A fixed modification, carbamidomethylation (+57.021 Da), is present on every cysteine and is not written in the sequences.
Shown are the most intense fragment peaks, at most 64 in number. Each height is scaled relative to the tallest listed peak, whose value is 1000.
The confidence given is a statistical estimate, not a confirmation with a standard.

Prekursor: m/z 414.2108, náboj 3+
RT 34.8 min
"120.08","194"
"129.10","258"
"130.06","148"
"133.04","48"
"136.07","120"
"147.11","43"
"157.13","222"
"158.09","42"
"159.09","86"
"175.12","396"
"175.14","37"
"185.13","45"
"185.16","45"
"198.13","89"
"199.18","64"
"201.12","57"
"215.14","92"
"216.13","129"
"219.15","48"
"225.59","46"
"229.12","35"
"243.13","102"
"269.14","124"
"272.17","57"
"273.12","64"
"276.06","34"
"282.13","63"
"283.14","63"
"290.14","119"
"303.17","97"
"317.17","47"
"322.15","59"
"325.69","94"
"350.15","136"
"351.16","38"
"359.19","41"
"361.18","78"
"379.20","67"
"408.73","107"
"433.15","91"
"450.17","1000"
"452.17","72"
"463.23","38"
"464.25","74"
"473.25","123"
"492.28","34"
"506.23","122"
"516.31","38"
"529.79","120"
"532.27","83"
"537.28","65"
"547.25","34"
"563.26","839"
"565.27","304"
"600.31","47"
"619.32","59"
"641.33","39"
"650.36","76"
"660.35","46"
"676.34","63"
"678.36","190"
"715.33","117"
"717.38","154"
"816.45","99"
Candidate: SKYWIICDR - 99%
PTMs: only the fixed ones
Formula: C56H85N15O15S
Mass error: +2.9 ppm
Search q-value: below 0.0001
Precursor neutral mass: 1239.611 Da
Order not fixed by the main ion series: S1-K2
Matched peaks: 133.04 imm. C(cam), 136.07 imm. Y, 158.09 y1-NH3, 159.09 imm. W, 175.12 y1, 198.13 b2-H2O, 216.13 b2, 225.59 y3 2+, 273.12 y2-NH3, 276.06 int(CD), 282.13 y4 2+, 283.14 b4 2+, 290.14 y2, 322.15 int(YW-CO), 350.15 int(YW), 361.18 b3-H2O, 379.20 b3, 433.15 y3-NH3, 450.17 y3, 463.23 int(YWI), 537.28 a4, 563.26 y4, 565.27 b4, 650.36 a5, 660.35 b5-H2O, 676.34 y5, 678.36 b5

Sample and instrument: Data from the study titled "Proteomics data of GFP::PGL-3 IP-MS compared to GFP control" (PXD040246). This sample is of Caenorhabditis elegans origin. Experimental condition: material: embryos; treatment: heat stress (26 °C); extract: GFP-Trap immunoprecipitation. Protein digestion was performed with trypsin. Measured on Orbitrap Exploris 480 (HCD).